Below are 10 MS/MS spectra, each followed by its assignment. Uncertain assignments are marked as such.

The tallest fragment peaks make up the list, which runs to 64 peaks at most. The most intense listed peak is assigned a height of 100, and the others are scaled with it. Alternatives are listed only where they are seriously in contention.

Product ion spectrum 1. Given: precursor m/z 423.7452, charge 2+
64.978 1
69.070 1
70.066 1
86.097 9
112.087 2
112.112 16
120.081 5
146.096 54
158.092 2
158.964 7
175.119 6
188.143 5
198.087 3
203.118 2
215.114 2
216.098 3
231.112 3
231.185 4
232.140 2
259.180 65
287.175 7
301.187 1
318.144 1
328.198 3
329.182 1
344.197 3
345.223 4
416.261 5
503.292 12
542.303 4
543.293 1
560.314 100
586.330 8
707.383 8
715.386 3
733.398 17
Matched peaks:
mz,ion
175.12,y1+
232.14,y2+
345.22,y3+
416.26,y4+
503.29,y5+
560.31,y6+
707.38,y7+
287.18,b2+
344.20,b3+
158.09,y1-NH3+
215.11,y2-NH3+
328.20,y3-NH3+
542.30,y6-H2O+
543.29,y6-NH3+
112.11,a1+
259.18,a2+
198.09,internal GSA-H2O
216.10,internal GSA
329.18,internal GSAL
86.10,imm. L/I
112.09,imm. R-NH3
120.08,imm. F
Interpretation: [+26.0157]-IFGSALGR
Reliability: 0.55

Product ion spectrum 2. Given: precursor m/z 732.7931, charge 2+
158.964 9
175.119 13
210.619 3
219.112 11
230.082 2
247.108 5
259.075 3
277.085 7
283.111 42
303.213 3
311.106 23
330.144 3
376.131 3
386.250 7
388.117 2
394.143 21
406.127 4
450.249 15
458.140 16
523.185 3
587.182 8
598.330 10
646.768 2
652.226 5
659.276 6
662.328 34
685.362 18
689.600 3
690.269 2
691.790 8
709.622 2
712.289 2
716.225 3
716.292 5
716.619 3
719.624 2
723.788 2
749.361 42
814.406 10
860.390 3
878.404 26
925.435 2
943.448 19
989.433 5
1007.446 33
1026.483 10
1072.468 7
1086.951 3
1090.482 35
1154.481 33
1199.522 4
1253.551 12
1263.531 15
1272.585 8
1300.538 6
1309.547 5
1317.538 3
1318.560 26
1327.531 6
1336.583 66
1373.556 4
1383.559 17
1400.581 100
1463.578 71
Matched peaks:
mz,ion
175.12,y1+
303.21,y2+
450.25,y3+
662.33,y5+
749.36,y6+
878.40,y7+
1007.45,y8+
458.14,b3+
587.18,b4+
716.23,b5+
386.25,y3-CH4SO+
598.33,y5-CH4SO+
685.36,y6-CH4SO+
814.41,y7-CH4SO+
860.39,y7-H2O+
943.45,y8-CH4SO+
989.43,y8-H2O+
723.79,parent-H2O++
Interpretation: MYM[+31.9898]EESPDM[+15.9949]KR
Reliability: 0.70
Next best: M[+31.9898]YMEESPDM[+15.9949]KR, 0.20
Protein's organism: Nitrososphaera viennensis

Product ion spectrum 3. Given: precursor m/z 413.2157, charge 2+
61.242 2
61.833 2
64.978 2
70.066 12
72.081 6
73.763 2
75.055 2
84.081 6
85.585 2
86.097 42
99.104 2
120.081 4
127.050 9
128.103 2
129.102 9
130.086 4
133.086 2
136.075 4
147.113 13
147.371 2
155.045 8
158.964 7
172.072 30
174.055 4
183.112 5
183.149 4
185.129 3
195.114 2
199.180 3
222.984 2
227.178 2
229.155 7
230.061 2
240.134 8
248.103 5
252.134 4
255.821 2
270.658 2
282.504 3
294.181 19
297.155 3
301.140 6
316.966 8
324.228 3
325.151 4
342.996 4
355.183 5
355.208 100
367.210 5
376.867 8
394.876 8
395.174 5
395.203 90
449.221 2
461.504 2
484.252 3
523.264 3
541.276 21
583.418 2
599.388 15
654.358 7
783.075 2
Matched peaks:
mz,ion
147.11,y1+
294.18,y2+
484.25,y3+
541.28,y4+
654.36,y5+
172.07,b2+
129.10,y1-H2O+
130.09,y1-NH3+
523.26,y4-H2O+
155.05,b2-NH3+
325.15,b4-NH3+
395.17,internal GW[+3.9949]F
84.08,imm. K-NH3
86.10,imm. L/I
120.08,imm. F
Interpretation: GNLGW[+3.9949]FK
Reliability: 0.90
Calculated mass: 824.4181 Da
Share of listed intensity explained: 32%
Protein's organism: Nitrososphaera viennensis

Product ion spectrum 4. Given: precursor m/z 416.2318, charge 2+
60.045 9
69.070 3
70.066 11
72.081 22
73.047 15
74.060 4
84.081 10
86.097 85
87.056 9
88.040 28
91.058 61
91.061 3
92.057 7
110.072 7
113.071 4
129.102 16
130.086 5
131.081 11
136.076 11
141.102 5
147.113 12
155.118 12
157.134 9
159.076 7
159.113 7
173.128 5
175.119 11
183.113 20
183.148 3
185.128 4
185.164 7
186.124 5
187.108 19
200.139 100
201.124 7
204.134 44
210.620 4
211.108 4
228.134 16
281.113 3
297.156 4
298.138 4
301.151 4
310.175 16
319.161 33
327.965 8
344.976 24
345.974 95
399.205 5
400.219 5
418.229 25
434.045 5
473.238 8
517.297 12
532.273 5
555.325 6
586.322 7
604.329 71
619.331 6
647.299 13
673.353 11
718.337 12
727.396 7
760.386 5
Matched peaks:
mz,ion
147.11,y1+
204.13,y2+
319.16,y3+
418.23,y4+
517.30,y5+
604.33,y6+
228.13,b2+
129.10,y1-H2O+
130.09,y1-NH3+
186.12,y2-H2O+
187.11,y2-NH3+
301.15,y3-H2O+
400.22,y4-H2O+
586.32,y6-H2O+
211.11,b2-NH3+
297.16,b3-H2O+
298.14,b3-NH3+
87.06,a1+
200.14,a2+
173.13,internal LS-CO
183.11,internal LS-H2O
201.12,internal LS
60.05,imm. S
72.08,imm. V
84.08,imm. K-NH3
86.10,imm. L/I
88.04,imm. D
Interpretation: NLSVVDGK
Reliability: 0.99
Calculated mass: 830.4498 Da
Share of listed intensity explained: 57%
Protein's organism: Nitrososphaera viennensis

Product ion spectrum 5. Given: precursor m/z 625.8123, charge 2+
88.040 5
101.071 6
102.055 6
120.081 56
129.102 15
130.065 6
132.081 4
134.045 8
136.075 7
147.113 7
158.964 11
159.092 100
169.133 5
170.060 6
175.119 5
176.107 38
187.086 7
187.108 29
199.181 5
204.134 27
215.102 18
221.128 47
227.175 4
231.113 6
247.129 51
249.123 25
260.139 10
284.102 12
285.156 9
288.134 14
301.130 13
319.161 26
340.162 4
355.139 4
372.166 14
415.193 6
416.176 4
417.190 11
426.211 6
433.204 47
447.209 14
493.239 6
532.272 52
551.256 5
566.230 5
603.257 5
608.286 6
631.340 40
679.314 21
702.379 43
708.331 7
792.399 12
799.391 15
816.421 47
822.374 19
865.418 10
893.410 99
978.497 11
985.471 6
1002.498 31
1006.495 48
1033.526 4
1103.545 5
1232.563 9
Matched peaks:
mz,ion
147.11,y1+
204.13,y2+
319.16,y3+
433.20,y4+
532.27,y5+
631.34,y6+
702.38,y7+
816.42,y8+
1002.50,y9+
1103.55,y10+
249.12,b2+
129.10,y1-H2O+
187.11,y2-NH3+
415.19,y4-H2O+
416.18,y4-NH3+
799.39,y8-NH3+
985.47,y9-NH3+
493.24,y9-NH3++
231.11,b2-H2O+
417.19,b3-H2O+
603.26,b5-NH3+
221.13,a2+
260.14,internal TW-CO
285.16,internal NAV
288.13,internal TW
301.13,internal WN
372.17,internal WNA
120.08,imm. F
159.09,imm. W
Interpretation: FTWNAVVNN[+0.9840]GK
Reliability: 0.99
Calculated mass: 1249.6091 Da
Share of listed intensity explained: 59%
Protein's organism: Nitrososphaera viennensis

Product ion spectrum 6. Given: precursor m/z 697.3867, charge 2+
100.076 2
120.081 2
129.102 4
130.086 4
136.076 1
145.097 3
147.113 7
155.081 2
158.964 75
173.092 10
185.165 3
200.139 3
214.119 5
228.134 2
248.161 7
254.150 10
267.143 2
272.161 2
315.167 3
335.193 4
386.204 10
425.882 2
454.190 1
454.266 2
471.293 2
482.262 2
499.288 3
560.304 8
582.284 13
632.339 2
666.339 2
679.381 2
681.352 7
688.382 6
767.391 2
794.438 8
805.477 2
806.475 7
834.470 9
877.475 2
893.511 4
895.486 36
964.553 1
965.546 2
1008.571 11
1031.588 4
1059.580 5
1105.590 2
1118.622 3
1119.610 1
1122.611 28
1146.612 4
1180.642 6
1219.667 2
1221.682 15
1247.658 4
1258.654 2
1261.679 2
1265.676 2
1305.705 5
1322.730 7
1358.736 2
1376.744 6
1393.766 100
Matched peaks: -
Interpretation: not identified

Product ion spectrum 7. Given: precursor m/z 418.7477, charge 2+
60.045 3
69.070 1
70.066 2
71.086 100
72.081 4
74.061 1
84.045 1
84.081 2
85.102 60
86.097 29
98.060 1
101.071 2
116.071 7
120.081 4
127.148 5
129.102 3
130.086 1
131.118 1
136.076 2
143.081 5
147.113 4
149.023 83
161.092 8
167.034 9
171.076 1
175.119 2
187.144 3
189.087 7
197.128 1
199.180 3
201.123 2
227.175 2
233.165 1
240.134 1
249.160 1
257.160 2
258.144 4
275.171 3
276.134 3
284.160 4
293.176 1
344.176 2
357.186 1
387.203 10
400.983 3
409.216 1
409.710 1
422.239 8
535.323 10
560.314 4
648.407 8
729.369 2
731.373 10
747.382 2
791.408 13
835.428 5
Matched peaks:
mz,ion
147.11,y1+
275.17,y2+
422.24,y3+
535.32,y4+
648.41,y5+
189.09,b2+
129.10,y1-H2O+
130.09,y1-NH3+
257.16,y2-H2O+
258.14,y2-NH3+
171.08,b2-H2O+
284.16,b3-H2O+
60.05,a1+
161.09,a2+
74.06,imm. T
84.05,imm. Q-NH3
84.08,imm. K-NH3
86.10,imm. L/I
101.07,imm. Q
120.08,imm. F
Interpretation: STILFQK
Reliability: 0.90
Calculated mass: 835.4804 Da
Share of listed intensity explained: 23%
Protein's organism: Nitrososphaera viennensis

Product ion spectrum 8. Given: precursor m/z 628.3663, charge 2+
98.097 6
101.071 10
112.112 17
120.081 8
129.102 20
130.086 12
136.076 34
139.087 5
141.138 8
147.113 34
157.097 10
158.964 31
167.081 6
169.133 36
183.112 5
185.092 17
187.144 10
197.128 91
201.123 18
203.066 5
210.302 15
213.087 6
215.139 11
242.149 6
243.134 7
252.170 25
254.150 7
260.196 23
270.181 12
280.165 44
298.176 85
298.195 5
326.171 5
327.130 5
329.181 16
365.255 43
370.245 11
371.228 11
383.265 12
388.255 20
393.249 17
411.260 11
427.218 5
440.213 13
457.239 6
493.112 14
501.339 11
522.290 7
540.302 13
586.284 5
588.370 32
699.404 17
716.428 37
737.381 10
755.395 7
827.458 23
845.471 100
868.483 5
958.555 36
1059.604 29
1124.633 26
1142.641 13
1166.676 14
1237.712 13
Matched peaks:
mz,ion
147.11,y1+
260.20,y2+
388.26,y3+
501.34,y4+
588.37,y5+
716.43,y6+
845.47,y7+
958.56,y8+
1059.60,y9+
197.13,b2+
298.18,b3+
411.26,b4+
540.30,b5+
755.40,b7+
868.48,b8+
129.10,y1-H2O+
130.09,y1-NH3+
370.25,y3-H2O+
371.23,y3-NH3+
699.40,y6-NH3+
827.46,y7-H2O+
280.17,b3-H2O+
393.25,b4-H2O+
522.29,b5-H2O+
737.38,b7-H2O+
112.11,a1+
169.13,a2+
270.18,a3+
383.27,a4+
183.11,internal SL-H2O
187.14,internal TI-CO
201.12,internal SL
215.14,internal TI
242.15,internal LQ
243.13,internal IE
329.18,internal QSL
457.24,internal QSLQ
101.07,imm. Q
Interpretation: [+26.0157]-IGTIEQSLQIK
Reliability: 0.50

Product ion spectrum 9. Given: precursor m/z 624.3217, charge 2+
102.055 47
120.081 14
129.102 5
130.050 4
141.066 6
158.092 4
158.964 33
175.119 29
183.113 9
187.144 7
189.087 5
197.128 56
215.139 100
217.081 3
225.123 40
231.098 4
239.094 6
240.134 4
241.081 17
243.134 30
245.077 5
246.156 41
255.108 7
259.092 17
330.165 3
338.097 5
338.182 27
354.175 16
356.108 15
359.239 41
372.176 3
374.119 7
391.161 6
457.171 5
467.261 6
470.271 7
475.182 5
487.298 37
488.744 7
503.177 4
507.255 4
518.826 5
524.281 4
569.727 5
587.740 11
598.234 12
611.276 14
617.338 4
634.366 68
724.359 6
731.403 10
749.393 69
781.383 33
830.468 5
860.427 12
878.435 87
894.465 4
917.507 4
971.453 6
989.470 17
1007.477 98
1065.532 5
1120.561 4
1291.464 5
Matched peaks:
mz,ion
175.12,y1+
338.18,y2+
611.28,y5+
724.36,y6+
781.38,y7+
894.47,y8+
1065.53,y10+
183.11,b2+
240.13,b3+
354.18,b4+
467.26,b5+
524.28,b6+
158.09,y1-NH3+
507.26,b6-NH3+
Interpretation: [+26.0157]-VGGNLGITGDYR
Reliability: 0.35

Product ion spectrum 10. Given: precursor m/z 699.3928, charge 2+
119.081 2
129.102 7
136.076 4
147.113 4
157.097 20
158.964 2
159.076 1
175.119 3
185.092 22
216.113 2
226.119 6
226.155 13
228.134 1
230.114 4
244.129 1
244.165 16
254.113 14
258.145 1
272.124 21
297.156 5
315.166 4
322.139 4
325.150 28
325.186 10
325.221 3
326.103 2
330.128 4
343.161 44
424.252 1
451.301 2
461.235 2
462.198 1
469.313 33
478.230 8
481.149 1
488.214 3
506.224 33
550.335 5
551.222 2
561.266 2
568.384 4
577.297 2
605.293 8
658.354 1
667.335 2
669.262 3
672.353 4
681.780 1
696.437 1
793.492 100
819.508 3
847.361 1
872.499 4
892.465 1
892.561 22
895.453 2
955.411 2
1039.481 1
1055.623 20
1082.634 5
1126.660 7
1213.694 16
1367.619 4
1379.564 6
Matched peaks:
mz,ion
147.11,y1+
244.17,y2+
469.31,y4+
568.38,y5+
696.44,y6+
793.49,y7+
892.56,y8+
1055.62,y9+
1126.66,y10+
1213.69,y11+
185.09,b2+
272.12,b3+
343.16,b4+
506.22,b5+
605.29,b6+
129.10,y1-H2O+
226.16,y2-H2O+
451.30,y4-H2O+
254.11,b3-H2O+
325.15,b4-H2O+
488.21,b5-H2O+
157.10,a2+
244.13,a3+
315.17,a4+
478.23,a5+
577.30,a6+
159.08,internal AS
226.12,internal PQ
228.13,internal QV
230.11,internal ASA
322.14,internal SAY
325.19,internal VPQ
325.22,internal VPK
424.25,internal VPQV
550.34,internal PQVPK
136.08,imm. Y
Interpretation: [+26.0157]-SASAYVPQVPKPK
Reliability: 0.85
Calculated mass: 1396.7715 Da
Share of listed intensity explained: 87%
Protein's organism: Nitrososphaera viennensis

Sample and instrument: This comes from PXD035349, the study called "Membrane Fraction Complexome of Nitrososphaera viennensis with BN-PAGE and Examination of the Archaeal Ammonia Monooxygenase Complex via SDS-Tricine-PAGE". Species: Nitrososphaera viennensis EN76. Digestion: trypsin. The data come from Q Exactive HF. These are deconvoluted peaks, so an ion of higher charge, the precursor included, can appear at its 1+ m/z.